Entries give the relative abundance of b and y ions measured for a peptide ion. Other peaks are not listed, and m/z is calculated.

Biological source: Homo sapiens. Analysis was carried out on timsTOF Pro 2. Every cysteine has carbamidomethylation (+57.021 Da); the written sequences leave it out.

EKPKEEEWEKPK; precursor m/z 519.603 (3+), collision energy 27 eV
244.166 <0.623>[y2] 372.261 <0.760>[y3] 408.716 <0.561>[y6++] 483.293 <0.337>[b4] 650.333 <1.000>[y10++] 687.382 <0.479>[y5]
741.378 <0.138>[b6] 816.425 <0.469>[y6] 945.468 <0.316>[y7] 1056.500 <0.444>[b8] 1074.510 <0.291>[y8] 1202.605 <0.357>[y9]

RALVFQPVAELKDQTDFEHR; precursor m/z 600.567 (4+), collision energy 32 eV
294.187 <0.319>[b5++] 312.178 <0.460>[y2] 341.230 <0.474>[b3] 440.298 <0.916>[b4] 441.220 <0.372>[y3] 587.366 <0.716>[b5]
588.276 <0.168>[y9++] 588.289 <0.333>[y4] 644.818 <0.386>[y10++] 703.316 <0.460>[y5] 709.339 <0.414>[y11++] 715.425 <0.653>[b6]
744.857 <0.421>[y12++] 794.392 <0.537>[y13++] 804.363 <0.305>[y6] 842.918 <0.575>[y14++] 906.947 <1.000>[y15++] 932.422 <0.270>[y7]
1044.542 <0.365>[b18++] 1047.449 <0.417>[y8] 1175.544 <0.277>[y9] 1224.710 <0.126>[b11] 1288.628 <0.298>[y10] 1417.671 <0.081>[y11]
1488.708 <0.256>[y12]

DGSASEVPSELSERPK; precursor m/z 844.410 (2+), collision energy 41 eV
529.309 <1.000>[y4] 547.199 <0.833>[b6] 646.268 <0.379>[b7] 729.425 <0.735>[y6] 1042.553 <0.591>[y9]

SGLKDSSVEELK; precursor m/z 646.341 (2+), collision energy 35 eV
389.239 <0.879>[y3] 588.299 <1.000>[b6] 617.350 <0.618>[y5] 903.442 <0.463>[b9] 906.441 <0.765>[y8] 1032.484 <0.543>[b10]
1034.536 <0.570>[y9] 1145.568 <0.322>[b11]

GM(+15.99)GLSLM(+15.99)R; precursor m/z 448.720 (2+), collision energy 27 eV
262.086 <0.328>[b3] 375.170 <0.136>[b4] 435.238 <0.430>[y3] 522.270 <0.802>[y4] 635.354 <0.381>[y5] 692.376 <1.000>[y6]

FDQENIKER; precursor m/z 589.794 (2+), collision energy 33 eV
304.162 <1.000>[y2] 432.257 <0.551>[y3] 659.383 <0.971>[y5] 788.426 <0.860>[y6] 916.485 <0.860>[y7] 1031.512 <0.750>[y8]

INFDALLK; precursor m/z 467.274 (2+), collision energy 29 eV
260.197 <1.000>[y2] 373.281 <0.663>[y3] 444.318 <0.471>[y4] 559.345 <0.423>[y5] 561.267 <0.455>[b5] 674.351 <0.468>[b6]
706.413 <0.618>[y6] 820.456 <0.992>[y7]

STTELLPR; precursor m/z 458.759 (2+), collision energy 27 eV
272.172 <0.834>[y2] 385.256 <0.429>[y3] 419.177 <0.478>[b4] 498.340 <0.458>[y4] 627.382 <0.696>[y5] 728.430 <1.000>[y6]

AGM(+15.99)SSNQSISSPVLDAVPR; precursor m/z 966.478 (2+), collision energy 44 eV
363.133 <0.786>[b4] 371.240 <0.730>[y3] 450.165 <0.920>[b5] 557.304 <0.786>[y5] 564.208 <0.476>[b6] 692.267 <1.000>[b7]
779.299 <0.413>[b8] 866.509 <0.603>[y8] 892.383 <0.286>[b9] 953.541 <0.532>[y9] 979.415 <0.381>[b10] 1066.447 <0.905>[b11]
1153.658 <0.690>[y11] 1240.690 <0.357>[y12]

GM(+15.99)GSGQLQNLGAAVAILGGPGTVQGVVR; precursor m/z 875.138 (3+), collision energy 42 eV
373.256 <0.650>[y3] 430.277 <0.773>[y4] 456.767 <0.995>[y9++] 485.277 <0.636>[y10++] 513.788 <0.724>[y11++] 558.336 <0.493>[y5]
570.330 <0.724>[y12++] 647.282 <0.497>[b7] 657.404 <0.345>[y6] 758.452 <0.433>[y7] 775.340 <0.300>[b8] 815.473 <0.645>[y8]
889.383 <0.522>[b9] 912.526 <0.995>[y9] 969.548 <0.852>[y10] 1002.467 <0.675>[b10] 1026.569 <1.000>[y11] 1059.489 <0.473>[b11]
1130.526 <0.503>[b12] 1139.653 <0.439>[y12] 1201.563 <0.414>[b13] 1300.631 <0.749>[b14] 1371.669 <0.365>[b15] 1422.843 <0.227>[y15]
1484.753 <0.153>[b16] 1654.858 <0.345>[b18]

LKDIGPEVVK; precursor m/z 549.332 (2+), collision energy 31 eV
345.250 <0.326>[y3] 357.213 <0.344>[b3] 470.297 <0.216>[b4] 527.319 <0.433>[b5] 571.345 <0.271>[y5] 628.366 <0.418>[y6]
741.451 <0.210>[y7] 753.414 <0.338>[b7] 852.483 <0.344>[b8] 856.477 <1.000>[y8] 951.551 <0.085>[b9] 984.572 <0.274>[y9]

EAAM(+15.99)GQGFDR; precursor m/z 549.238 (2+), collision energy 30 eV
494.236 <1.000>[y4] 679.316 <0.792>[y6] 808.329 <0.543>[b8] 826.351 <0.645>[y7] 897.388 <0.564>[y8]